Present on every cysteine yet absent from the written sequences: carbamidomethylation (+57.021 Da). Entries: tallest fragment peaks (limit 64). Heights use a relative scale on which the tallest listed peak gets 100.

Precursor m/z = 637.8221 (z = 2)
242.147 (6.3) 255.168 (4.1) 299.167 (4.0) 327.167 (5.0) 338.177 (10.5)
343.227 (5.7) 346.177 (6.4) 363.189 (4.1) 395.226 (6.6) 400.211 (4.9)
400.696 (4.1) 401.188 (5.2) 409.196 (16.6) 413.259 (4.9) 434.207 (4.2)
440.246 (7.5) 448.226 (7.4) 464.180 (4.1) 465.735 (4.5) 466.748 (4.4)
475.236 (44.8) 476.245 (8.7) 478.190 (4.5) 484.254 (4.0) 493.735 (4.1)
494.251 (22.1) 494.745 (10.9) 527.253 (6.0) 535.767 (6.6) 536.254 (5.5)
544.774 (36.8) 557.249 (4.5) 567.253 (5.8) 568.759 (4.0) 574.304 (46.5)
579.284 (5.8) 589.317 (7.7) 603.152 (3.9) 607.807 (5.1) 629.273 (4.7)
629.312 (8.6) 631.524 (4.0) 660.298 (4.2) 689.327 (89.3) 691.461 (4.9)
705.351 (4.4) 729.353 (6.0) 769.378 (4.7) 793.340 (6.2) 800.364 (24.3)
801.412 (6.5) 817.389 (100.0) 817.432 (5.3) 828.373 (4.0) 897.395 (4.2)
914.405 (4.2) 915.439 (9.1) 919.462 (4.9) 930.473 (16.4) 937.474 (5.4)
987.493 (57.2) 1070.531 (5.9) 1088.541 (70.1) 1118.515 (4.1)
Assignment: SVTGLQDVHYR
Certainty: 0.99
Formula: C55H87N17O18
Precursor mass error: -9.3 ppm
Explained intensity: 73%
Bond coverage: 8 of 10
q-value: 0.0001
Neutral mass: 1273.630 Da
Peptide ends: one end was not made by the enzyme
Identified fragments: LQ internal = 242.147; GLQ internal = 299.167; b(4)-18 = 327.167; y(2) = 338.177; y(6)^2 = 409.196; b(5)-18 = 440.246; y(7)^2 = 465.735; y(3) = 475.236; y(8)^2 = 494.251; y(9)-18^2 = 535.767; y(9)-17^2 = 536.254; y(9)^2 = 544.774; y(4) = 574.304; precursor-17^2 = 629.312; y(5) = 689.327; y(6)-17 = 800.364; y(6) = 817.389; b(9)-18 = 919.462; y(7) = 930.473; b(9) = 937.474; y(8) = 987.493; y(9)-18 = 1070.531; y(9) = 1088.541

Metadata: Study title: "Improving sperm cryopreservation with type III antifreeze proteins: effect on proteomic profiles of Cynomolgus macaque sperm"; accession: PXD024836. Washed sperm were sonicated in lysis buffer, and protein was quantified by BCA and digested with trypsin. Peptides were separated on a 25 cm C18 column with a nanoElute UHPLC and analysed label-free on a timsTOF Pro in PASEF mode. Proteins were cut into peptides with trypsin. The mass spectrometer was timsTOF Pro.